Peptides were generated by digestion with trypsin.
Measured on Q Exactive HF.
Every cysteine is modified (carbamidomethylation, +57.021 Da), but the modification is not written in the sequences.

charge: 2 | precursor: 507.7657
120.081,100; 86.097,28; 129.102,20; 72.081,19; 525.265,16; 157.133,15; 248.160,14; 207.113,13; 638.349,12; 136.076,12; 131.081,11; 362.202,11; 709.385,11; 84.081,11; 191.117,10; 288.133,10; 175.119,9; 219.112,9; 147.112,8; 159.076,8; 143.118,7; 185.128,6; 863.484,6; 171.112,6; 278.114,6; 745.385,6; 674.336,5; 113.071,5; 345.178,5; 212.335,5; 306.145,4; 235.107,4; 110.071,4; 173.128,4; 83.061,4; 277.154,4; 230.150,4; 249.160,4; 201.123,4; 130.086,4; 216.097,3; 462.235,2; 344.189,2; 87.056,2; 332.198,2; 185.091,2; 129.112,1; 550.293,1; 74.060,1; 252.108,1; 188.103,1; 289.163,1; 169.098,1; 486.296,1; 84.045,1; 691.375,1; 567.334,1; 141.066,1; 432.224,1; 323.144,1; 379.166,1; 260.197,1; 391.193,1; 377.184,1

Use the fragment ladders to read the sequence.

In neutral form, the 2+ precursor at m/z 507.7657 has a mass of 1013.517 Da.

Beginning at water plus a proton (19.018), read the y ions from the C-terminus:
y1 147.112: +128.094 = K
y2 248.160: +101.048 = T
y3 362.202: +114.042 = N
y4 525.265: +163.063 = Y
y5 638.349: +113.084 = L/I
y6 709.385: +71.036 = A
Going from the last y ion to the whole peptide (MH+): 305.14 = residues left unassigned

b series, reading in from the N-terminus, initial value a proton (1.007):
b2 159.076: +158.069 = possibly A + S, or G + T
b3 306.145: +147.069 = F
b4 377.184: +71.039 = A

That gives [158.069]FALYNTK; these steps do not settle the rest. Any L could be I.

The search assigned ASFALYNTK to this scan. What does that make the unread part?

AS accounts for the 158.069 gap (calc. 158.069).
Peptide mass: 1013.518 Da (calculated).

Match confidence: 99%
Explained peaks: 74.060: T immonium; 84.081: K-NH3 immonium; 86.097: L/I immonium; 87.056: N immonium; 120.081: F immonium; 129.102: y1-H2O; 130.086: y1-NH3; 131.081: a2; 136.076: Y immonium; 141.066: b2-H2O; 147.112: y1; 157.133: int. AL-CO; 159.076: b2; 185.128: int. AL; 188.103: int. NT-CO; 191.117: int. FA-CO; 207.113: int. SF-CO; 216.097: int. NT; 219.112: int. FA; 230.150: y2-H2O; 235.107: int. SF; 248.160: y2; 249.160: int. LY-CO; 277.154: int. LY; 278.114: int. YN; 288.133: b3-H2O; 306.145: b3; 332.198: int. FAL; 344.189: y3-H2O; 345.178: y3-NH3; 362.202: y3; 377.184: b4; 462.235: int. ALYN; 525.265: y4; 638.349: y5; 691.375: y6-H2O; 709.385: y6